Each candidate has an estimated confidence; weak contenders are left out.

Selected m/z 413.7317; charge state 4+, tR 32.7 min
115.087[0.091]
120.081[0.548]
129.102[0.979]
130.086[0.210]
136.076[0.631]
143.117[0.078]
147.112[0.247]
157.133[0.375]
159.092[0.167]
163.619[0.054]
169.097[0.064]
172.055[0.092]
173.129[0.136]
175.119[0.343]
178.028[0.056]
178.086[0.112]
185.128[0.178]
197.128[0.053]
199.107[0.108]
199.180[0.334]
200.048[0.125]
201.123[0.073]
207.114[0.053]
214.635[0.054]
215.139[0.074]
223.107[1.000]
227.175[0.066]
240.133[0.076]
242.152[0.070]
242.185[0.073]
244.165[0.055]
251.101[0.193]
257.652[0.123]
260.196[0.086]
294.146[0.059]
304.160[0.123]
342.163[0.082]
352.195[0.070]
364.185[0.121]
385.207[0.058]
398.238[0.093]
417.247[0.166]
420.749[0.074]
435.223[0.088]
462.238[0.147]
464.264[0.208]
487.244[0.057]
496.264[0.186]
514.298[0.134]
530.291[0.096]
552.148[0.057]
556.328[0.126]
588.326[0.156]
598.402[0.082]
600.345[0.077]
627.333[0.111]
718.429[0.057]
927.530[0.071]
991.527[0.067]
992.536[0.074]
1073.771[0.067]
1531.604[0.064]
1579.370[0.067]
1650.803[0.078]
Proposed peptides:
1) SYLIAISGEKKPAM(ox)K 99%
Mods: oxidation on M14
Chemical formula: C74H126N18O22S
Theoretical neutral mass: 1650.9015 Da
Error: -2.3 ppm
Bond coverage: 8 of 14
Observed mass: 1650.898 Da
Residues the ladder does not order: S1-Y2, A5-I6, S7-E9, P12-A13
Peaks accounted for: y1-18 129.102, y1-17 130.086, imm Y 136.076, y1 147.112, a2 223.107, b2 251.101, y2 294.146, b3 364.185, y4-64 398.238, y4 462.238, y9-64^2 464.264, y9^2 496.264, b5-18 530.291, y11-64^2 556.328, y11^2 588.326, y6 718.429, y9-64 927.530, y9 991.527, y9 iso1 992.536

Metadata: Peptides were generated by digestion with trypsin. Fragmentation by HCD; spectra measured on Q Exactive.